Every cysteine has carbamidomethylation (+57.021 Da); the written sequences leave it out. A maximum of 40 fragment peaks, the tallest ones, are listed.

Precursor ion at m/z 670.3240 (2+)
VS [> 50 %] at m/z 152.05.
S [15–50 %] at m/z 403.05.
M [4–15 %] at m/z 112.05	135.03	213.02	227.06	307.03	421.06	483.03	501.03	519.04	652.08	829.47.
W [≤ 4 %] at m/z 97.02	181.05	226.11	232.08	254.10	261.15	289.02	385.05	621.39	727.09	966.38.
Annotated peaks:
| m/z | ion |
|---|---|
| 261.15 | y2 +NK |
| 829.47 | y7 |
| 966.38 | b8 |
| 227.06 | b2-H2O |
Putative peptide: DEEHNNQVLNK (prob. 90%)
Modified residues: none; Molecular formula: C54H86N18O22; Calculated mass: 1338.6164 Da; Error: +12.7 ppm; Share of listed intensity explained: 7%; Protein's organism: Escherichia coli; Measured neutral mass: 1338.633 Da; Order taken from the database: D1-H4, N5-V8, N10-K11

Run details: Sample: Escherichia coli. Sample conditions: extract: phosphopeptide enrichment. Digestion of the proteins employed trypsin. MS instrument: TripleTOF 5600.